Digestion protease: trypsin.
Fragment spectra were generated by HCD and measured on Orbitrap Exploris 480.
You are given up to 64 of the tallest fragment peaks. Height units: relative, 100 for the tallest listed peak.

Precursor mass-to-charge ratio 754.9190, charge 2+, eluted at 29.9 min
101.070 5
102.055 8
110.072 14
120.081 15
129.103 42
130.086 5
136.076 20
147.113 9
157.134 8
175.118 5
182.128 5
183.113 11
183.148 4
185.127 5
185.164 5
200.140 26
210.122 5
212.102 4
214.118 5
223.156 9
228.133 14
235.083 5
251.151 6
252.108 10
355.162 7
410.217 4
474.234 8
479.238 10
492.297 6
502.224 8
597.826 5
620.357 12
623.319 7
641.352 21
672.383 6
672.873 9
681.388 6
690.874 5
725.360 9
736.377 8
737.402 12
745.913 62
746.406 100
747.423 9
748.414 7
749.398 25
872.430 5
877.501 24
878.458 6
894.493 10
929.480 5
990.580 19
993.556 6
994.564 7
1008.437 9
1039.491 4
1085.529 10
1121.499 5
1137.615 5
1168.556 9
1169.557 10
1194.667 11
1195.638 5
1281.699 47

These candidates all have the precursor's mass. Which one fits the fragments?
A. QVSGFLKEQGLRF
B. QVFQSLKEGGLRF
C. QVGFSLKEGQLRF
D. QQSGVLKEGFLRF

Which one? A, QVSGFLKEQGLRF. b and y ion matches: 12 for A, 6 for B, 9 for C and 2 for D.

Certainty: very high, 99%
Identified fragments: [(492.30, "y4+"), (620.36, "y5+"), (749.40, "y6+"), (877.50, "y7+"), (990.58, "y8+"), (1194.67, "y10+"), (597.83, "y10++"), (1281.70, "y11+"), (641.35, "y11++"), (690.87, "y12++"), (228.13, "b2+"), (672.38, "b12++"), (210.12, "b2-H2O+"), (355.16, "b4-NH3+"), (502.22, "b5-NH3+"), (101.07, "a1+"), (200.14, "a2+"), (745.91, "precursor-H2O++"), (746.41, "precursor-NH3++"), (102.06, "imm E"), (120.08, "imm F")]